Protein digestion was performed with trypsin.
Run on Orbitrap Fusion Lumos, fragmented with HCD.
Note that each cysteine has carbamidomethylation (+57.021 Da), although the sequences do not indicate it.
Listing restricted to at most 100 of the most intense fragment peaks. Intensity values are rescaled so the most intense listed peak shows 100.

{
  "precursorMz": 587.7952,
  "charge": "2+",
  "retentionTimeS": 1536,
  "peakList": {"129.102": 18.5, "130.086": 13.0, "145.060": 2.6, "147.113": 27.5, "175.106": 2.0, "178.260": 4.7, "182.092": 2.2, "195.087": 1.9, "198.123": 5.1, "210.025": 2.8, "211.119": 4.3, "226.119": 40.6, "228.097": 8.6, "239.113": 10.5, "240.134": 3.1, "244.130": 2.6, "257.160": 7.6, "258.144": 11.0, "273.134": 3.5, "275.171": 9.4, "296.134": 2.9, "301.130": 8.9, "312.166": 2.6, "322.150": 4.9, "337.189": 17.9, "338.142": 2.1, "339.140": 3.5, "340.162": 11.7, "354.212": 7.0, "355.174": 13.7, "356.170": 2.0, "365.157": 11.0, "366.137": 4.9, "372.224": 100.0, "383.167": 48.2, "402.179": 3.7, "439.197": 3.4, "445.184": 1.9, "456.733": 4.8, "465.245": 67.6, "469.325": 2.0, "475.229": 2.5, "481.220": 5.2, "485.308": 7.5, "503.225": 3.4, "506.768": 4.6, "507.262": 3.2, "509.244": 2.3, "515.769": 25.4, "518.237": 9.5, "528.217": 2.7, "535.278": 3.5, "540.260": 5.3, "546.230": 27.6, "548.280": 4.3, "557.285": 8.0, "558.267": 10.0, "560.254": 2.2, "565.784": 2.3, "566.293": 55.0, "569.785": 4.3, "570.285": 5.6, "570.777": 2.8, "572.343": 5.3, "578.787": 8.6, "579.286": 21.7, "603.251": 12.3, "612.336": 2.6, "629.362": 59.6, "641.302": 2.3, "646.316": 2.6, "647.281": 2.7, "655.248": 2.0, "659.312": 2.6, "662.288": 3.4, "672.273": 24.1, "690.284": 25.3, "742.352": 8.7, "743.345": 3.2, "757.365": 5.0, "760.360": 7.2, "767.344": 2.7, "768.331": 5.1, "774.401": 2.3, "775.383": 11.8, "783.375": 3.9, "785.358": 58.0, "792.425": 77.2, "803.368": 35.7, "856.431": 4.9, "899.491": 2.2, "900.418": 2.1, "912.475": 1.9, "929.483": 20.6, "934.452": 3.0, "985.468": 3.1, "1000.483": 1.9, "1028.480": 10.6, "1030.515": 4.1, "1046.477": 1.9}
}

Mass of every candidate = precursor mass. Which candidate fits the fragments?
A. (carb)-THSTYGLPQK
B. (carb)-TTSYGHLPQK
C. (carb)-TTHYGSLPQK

It's C: (carb)-TTHYGSLPQK.

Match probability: 90%
Identified fragments:
y(1)-18 129.10
y(1)-17 130.09
b(1) 145.06
y(1) 147.11
PQ-28 internal 198.12
TH-28 internal 211.12
PQ internal 226.12
b(2)-18 228.10
TH internal 239.11
y(2)-18 257.16
y(2)-17 258.14
HY-28 internal 273.13
y(2) 275.17
HY internal 301.13
y(3)-18 354.21
a(3) 355.17
b(3)-18 365.16
y(3) 372.22
b(3) 383.17
THY internal 402.18
HYGS internal 445.18
y(8)-17^2+ 456.73
y(8)^2+ 465.25
y(4) 485.31
y(9)-18^2+ 506.77
y(9)^2+ 515.77
a(4) 518.24
b(4)-18 528.22
b(4) 546.23
y(5) 572.34
prec-18^2+ 578.79
prec-17^2+ 579.29
b(5) 603.25
y(6)-17 612.34
y(6) 629.36
a(6) 662.29
b(6)-18 672.27
b(6) 690.28
b(7)-18 785.36
y(7) 792.43
b(7) 803.37
b(8) 900.42
y(8) 929.48
a(9) 1000.48
b(9) 1028.48